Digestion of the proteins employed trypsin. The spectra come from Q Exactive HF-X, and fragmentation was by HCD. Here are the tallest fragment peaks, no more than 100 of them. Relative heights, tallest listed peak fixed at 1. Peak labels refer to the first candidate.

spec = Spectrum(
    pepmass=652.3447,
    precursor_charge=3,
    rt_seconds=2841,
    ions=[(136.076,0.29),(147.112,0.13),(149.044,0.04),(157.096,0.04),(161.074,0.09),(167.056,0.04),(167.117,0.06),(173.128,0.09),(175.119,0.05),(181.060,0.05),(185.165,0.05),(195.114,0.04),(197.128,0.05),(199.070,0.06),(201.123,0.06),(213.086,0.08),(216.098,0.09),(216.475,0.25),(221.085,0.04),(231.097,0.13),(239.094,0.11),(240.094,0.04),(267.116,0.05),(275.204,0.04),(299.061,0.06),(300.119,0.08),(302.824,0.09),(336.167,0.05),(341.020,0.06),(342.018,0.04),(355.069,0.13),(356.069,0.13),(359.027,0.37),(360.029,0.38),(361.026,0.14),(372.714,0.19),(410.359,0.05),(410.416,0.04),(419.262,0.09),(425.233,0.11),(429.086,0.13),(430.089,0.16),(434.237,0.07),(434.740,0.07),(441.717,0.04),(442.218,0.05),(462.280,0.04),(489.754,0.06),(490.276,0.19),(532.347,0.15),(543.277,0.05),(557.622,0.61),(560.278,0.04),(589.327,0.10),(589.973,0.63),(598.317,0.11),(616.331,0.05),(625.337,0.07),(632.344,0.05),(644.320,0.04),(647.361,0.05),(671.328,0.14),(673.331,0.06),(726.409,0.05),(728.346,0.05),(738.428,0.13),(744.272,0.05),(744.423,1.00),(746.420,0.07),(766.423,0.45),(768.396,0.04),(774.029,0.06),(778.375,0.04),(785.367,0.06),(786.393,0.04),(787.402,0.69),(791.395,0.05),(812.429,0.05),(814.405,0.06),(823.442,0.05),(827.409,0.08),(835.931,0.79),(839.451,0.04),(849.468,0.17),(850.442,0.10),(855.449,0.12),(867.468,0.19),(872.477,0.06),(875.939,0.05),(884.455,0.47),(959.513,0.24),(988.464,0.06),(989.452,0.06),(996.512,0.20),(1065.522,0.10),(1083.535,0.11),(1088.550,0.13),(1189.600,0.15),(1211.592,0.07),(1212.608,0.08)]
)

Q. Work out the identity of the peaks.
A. [(147.112, "y1 +K"), (275.204, "y2 +K"), (419.262, "y4 +SG"), (532.347, "y5 +L"), (647.361, "y6 +D"), (744.423, "y7 +P"), (372.714, "y7^2+"), (872.477, "y8 +Q"), (959.513, "y9 +S"), (1088.550, "y10 +E"), (1189.600, "y11 +T"), (490.276, "b4"), (766.423, "b6 +YI"), (867.468, "b7 +T"), (434.237, "b7^2+"), (996.512, "b8 +E"), (1083.535, "b9 +S"), (1211.592, "b10 +Q"), (726.409, "y7-H2O"), (855.449, "y8-NH3"), (849.468, "b7-H2O"), (850.442, "b7-NH3"), (425.233, "b7-H2O^2+"), (489.754, "b8-H2O^2+"), (1065.522, "b9-H2O"), (462.280, "a4"), (738.428, "a6"), (598.317, "int PDLSGK"), (136.076, "immonium Y"), (434.740, "b7^2+ 13C")]

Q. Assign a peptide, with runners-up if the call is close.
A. {"RFSVYITESQPDLSGKK": 0.99}

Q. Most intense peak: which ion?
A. The ion observed at m/z 744.423 is y7. It represents the last 7 residues (PDLSGKK), charge 1+.

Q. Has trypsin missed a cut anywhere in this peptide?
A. Missed after R1 and K16; count 2.

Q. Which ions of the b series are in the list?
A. b4, b6, b7, b8, b9 and b10.